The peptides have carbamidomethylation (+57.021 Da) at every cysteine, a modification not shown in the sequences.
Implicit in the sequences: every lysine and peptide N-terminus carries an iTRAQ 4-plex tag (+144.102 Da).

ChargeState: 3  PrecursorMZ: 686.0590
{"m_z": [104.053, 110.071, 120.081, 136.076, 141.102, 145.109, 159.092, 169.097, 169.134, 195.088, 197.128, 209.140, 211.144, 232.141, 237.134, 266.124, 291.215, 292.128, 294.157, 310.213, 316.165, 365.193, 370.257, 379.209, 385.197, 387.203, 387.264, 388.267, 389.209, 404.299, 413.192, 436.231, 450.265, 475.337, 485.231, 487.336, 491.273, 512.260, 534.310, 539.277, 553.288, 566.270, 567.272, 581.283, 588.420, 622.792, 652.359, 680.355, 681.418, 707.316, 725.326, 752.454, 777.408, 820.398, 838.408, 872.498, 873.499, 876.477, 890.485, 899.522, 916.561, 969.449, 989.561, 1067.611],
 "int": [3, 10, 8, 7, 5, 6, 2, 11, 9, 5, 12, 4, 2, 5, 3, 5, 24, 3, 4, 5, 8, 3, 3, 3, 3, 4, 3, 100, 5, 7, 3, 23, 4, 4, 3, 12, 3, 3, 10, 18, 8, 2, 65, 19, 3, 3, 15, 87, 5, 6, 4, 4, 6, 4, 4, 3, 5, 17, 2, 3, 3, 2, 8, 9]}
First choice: SFGMIPVLPAFAGHVPK
Estimated confidence: high
Monoisotopic mass: 2055.1583 Da | Precursor mass error: -1.5 ppm | Source protein: Alpha-N-acetylglucosaminidase (Naglu, O88325) | Position in protein: 233-249 | Species: Mus musculus | Neutral mass: 2055.155 Da
Assignments: y1 = 291.215 | y2 = 388.267 | y3 = 487.336 | y5 = 681.418 | y6 = 752.454 | y7 = 899.522 | y7++ = 450.265 | y9 = 1067.611 | y9++ = 534.310 | b1 = 232.141 | b2 = 379.209 | b3 = 436.231 | b4 = 567.272 | b5 = 680.355 | b6 = 777.408 | b7 = 876.477 | b8 = 989.561 | y2-H2O = 370.257 | a4 = 539.277 | a5 = 652.359 | internal PA-CO = 141.102 | internal PA = 169.097 | internal PV-CO = 169.134 | internal GH = 195.088 | internal PV = 197.128 | internal HV-CO = 209.140 | internal IP = 211.144 | internal HV = 237.134 | internal AGH = 266.124 | internal GHV = 294.157 | internal IPV = 310.213 | internal PAF = 316.165 | internal AGHV = 365.193 | internal PAFA = 387.203 | internal FAGH = 413.192 | internal PAFAGH = 581.283 | imm M = 104.053 | imm H = 110.071 | imm F = 120.081 | intact tag = 145.109

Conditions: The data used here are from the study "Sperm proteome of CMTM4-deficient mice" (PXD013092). Species sampled: Mus musculus. Sample conditions: material: sperm; itraq mix: Cmtm4 knockout and wild type. The proteins were cleaved with trypsin. Instrument = Q Exactive.